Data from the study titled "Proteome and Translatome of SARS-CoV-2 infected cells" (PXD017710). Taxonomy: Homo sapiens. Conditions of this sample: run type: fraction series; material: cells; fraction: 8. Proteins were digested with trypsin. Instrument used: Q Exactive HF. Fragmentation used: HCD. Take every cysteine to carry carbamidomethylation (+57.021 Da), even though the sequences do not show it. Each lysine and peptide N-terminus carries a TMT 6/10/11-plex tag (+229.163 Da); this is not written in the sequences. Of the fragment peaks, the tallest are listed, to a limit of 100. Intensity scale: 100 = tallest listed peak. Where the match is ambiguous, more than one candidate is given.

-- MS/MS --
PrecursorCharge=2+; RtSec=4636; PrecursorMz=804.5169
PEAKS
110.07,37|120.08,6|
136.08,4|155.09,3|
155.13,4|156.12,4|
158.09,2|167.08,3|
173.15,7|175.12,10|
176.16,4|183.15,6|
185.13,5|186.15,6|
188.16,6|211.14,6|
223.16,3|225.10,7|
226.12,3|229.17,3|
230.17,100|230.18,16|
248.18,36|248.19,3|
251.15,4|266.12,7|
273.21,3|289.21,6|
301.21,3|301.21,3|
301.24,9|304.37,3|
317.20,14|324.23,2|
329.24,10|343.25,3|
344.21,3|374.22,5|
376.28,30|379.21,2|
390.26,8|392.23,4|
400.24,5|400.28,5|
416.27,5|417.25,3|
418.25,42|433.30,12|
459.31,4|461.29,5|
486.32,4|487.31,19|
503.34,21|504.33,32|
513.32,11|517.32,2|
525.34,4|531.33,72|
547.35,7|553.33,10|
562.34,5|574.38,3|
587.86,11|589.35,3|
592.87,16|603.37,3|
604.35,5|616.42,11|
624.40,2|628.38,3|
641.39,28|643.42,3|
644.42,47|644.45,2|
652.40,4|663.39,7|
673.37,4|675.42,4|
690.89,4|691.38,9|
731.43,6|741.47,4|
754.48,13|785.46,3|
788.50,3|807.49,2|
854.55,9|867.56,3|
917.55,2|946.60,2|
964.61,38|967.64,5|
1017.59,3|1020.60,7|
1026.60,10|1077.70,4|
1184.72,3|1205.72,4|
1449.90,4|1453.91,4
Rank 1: STLIPILHQK
Est. probability: 0.99
Mods: only the fixed ones | Chemical formula: C69[13C]8H132N16[15N]2O18 | Calculated monoisotopic mass: 1607.0176 Da | Mass error: +1.0 ppm | Intensity explained: 62% | Cleavages seen: 9 of 9 | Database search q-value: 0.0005 | Organism: Homo sapiens | Observed mass: 1607.019 Da | Order not fixed by the main ion series: none
Marked peaks:
m/z 376.28: y1
m/z 504.33: y2
m/z 641.39: y3
m/z 754.48: y4
m/z 867.56: y5
m/z 964.61: y6
m/z 1077.70: y7
m/z 317.20: b1
m/z 418.25: b2
m/z 531.33: b3
m/z 644.42: b4
m/z 741.47: b5
m/z 854.55: b6
m/z 967.64: b7
m/z 486.32: y2-H2O
m/z 487.31: y2-NH3
m/z 400.24: b2-H2O
m/z 513.32: b3-H2O
m/z 289.21: a1
m/z 390.26: a2
m/z 503.34: a3
m/z 616.42: a4
m/z 183.15: internal IP-CO
m/z 211.14: internal IP
m/z 223.16: internal LH-CO
m/z 251.15: internal LH
m/z 266.12: internal HQ
m/z 324.23: internal LIP
m/z 379.21: internal LHQ
m/z 461.29: internal PILH
m/z 589.35: internal PILHQ
m/z 110.07: imm. H
m/z 230.17: cleaved tag